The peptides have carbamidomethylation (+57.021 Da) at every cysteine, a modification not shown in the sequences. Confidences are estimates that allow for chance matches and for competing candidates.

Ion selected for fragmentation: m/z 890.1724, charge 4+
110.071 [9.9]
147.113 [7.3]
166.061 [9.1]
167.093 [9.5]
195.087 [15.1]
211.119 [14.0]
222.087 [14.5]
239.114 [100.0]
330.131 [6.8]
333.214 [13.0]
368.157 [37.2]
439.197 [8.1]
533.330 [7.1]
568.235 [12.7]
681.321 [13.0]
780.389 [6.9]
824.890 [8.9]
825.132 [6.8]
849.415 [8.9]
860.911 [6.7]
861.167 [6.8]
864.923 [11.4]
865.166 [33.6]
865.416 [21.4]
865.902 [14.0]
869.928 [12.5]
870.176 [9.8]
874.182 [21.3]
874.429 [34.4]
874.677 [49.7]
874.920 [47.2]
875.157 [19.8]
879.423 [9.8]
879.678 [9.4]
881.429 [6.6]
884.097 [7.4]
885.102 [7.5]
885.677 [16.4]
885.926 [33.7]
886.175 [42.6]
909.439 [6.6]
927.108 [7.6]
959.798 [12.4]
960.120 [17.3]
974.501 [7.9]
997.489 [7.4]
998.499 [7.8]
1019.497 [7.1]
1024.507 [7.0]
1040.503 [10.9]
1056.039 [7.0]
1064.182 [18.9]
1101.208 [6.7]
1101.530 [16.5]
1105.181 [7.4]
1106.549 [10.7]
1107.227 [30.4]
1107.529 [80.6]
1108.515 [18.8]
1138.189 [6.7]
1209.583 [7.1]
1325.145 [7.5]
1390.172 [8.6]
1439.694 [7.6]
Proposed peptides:
- THEAEIVEGENHTYCIRFVPAEM(ox)GTHTVSVK (90%)
Chemical formula: C153H237N43O51S2
Source protein: Filamin-A (FLNA, P21333)
Location: 2185-2215
Stretches of unproven order: T1-H2, G9-H12, T13-Y14, C15-H26, T27-V28, S29-V30
Annotation:
110.071 [9.9] immonium H
147.113 [7.3] y1
166.061 [9.1] ?
167.093 [9.5] ?
195.087 [15.1] ?
211.119 [14.0] a2
222.087 [14.5] ?
239.114 [100.0] b2
330.131 [6.8] internal EAE
333.214 [13.0] y3
368.157 [37.2] b3
439.197 [8.1] b4
533.330 [7.1] y5
568.235 [12.7] b5
681.321 [13.0] b6
780.389 [6.9] b7
824.890 [8.9] ?
825.132 [6.8] ?
849.415 [8.9] ?
860.911 [6.7] ?
861.167 [6.8] ?
864.923 [11.4] ?
865.166 [33.6] ?
865.416 [21.4] ?
865.902 [14.0] ?
869.928 [12.5] ?
870.176 [9.8] ?
874.182 [21.3] parent-64^4
874.429 [34.4] parent-64^4 iso1
874.677 [49.7] parent-64^4 iso2
874.920 [47.2] parent-64^4 iso3
875.157 [19.8] ?
879.423 [9.8] ?
879.678 [9.4] ?
881.429 [6.6] ?
884.097 [7.4] ?
885.102 [7.5] ?
885.677 [16.4] parent-18^4
885.926 [33.7] parent-17^4
886.175 [42.6] parent-17^4 iso1
909.439 [6.6] b8
927.108 [7.6] ?
959.798 [12.4] y25^3
960.120 [17.3] ?
974.501 [7.9] y17^2
997.489 [7.4] y26^3
998.499 [7.8] ?
1019.497 [7.1] ?
1024.507 [7.0] ?
1040.503 [10.9] y27^3
1056.039 [7.0] ?
1064.182 [18.9] y28^3
1101.208 [6.7] ?
1101.530 [16.5] ?
1105.181 [7.4] ?
1106.549 [10.7] y19^2
1107.227 [30.4] ?
1107.529 [80.6] ?
1108.515 [18.8] ?
1138.189 [6.7] ?
1209.583 [7.1] ?
1325.145 [7.5] ?
1390.172 [8.6] ?
1439.694 [7.6] ?

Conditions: This sample is of Homo sapiens origin. Proteolysis: trypsin. The fragments were produced by HCD.